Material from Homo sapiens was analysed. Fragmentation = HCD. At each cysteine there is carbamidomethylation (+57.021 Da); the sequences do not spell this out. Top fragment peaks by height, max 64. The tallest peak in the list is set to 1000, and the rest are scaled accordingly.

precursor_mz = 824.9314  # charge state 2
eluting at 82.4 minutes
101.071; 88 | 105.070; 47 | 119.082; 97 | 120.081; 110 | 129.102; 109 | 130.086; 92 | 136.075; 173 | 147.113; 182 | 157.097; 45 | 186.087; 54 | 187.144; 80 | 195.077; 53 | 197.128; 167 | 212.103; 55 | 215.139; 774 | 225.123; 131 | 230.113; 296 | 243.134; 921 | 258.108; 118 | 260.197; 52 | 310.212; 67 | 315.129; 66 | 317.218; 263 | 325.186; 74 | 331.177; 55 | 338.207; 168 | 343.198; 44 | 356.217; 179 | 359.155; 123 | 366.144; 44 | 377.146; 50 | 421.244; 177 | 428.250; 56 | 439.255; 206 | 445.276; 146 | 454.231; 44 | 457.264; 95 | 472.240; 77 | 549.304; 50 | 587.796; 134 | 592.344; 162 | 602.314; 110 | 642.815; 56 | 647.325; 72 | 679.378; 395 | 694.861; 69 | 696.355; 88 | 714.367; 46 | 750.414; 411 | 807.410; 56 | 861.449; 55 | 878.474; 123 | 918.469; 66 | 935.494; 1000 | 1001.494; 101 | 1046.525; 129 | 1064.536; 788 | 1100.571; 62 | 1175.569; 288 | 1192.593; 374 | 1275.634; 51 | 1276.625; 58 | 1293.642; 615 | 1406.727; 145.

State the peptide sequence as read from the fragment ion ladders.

The precursor ion at m/z 824.9314 carries charge 2+, so its neutral mass is 1647.848 Da.

In the y series, reading runs from the C-terminus and begins at water plus a proton (19.018):
y1 147.113: +128.095 = K
y2 260.197: +113.084 = L/I
y3 317.218: +57.021 = G
y4 445.276: +128.058 = Q
y5 592.344: +147.068 = F
y6 679.378: +87.034 = S
y7 750.414: +71.036 = A
y8 878.474: +128.060 = Q
y9 935.494: +57.020 = G
y10 1064.536: +129.042 = E
y11 1192.593: +128.057 = Q
y12 1293.642: +101.049 = T
y13 1406.727: +113.085 = L/I
Interval from the last y ion to the full peptide (MH+): 242.13 = perhaps E + L/I, or K + N (order unknown)

Series: b; read from: N-terminus; start: a proton (1.007):
b2 243.134: +242.127 = perhaps E + L/I, or K + N (order unknown)
b3 356.217: +113.083 = L/I
b4 457.264: +101.047 = T
b6 714.367: +257.103 = perhaps A + W, or C(+57.02) + P, or E + Q (order unknown)

Sequence with mass gaps: <242.127>LTQEGQASFQGLK. Leu and Ile weigh the same, so both are written L.

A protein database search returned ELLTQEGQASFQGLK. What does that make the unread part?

The gap of 242.127 is EL, calculated 242.127.
Whole peptide: calculated 1647.847 Da, measured 1647.848.

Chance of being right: 0.99
Fragment ions: 101.071: imm. Q, 120.081: imm. F, 129.102: y1-18, 130.086: y1-17, 147.113: y1, 186.087: internal GQ, 212.103: internal TQ-18, 215.139: a2, 225.123: b2-18, 230.113: internal TQ, 243.134: b2, 258.108: internal QE, 260.197: y2, 315.129: internal QEG, 317.218: y3, 325.186: internal LTQ-18, 338.207: b3-18, 343.198: internal LTQ, 356.217: b3, 359.155: internal TQE, 428.250: y4-17, 439.255: b4-18, 445.276: y4, 457.264: b4, 472.240: internal LTQE, 587.796: y11-18(2+), 592.344: y5, 647.325: y12(2+), 679.378: y6, 694.861: y13-18(2+), 696.355: b6-18, 714.367: b6, 750.414: y7, 861.449: y8-17, 878.474: y8, 918.469: y9-17, 935.494: y9, 1046.525: y10-18, 1064.536: y10, 1175.569: y11-17, 1192.593: y11, 1275.634: y12-18, 1276.625: y12-17, 1293.642: y12, 1406.727: y13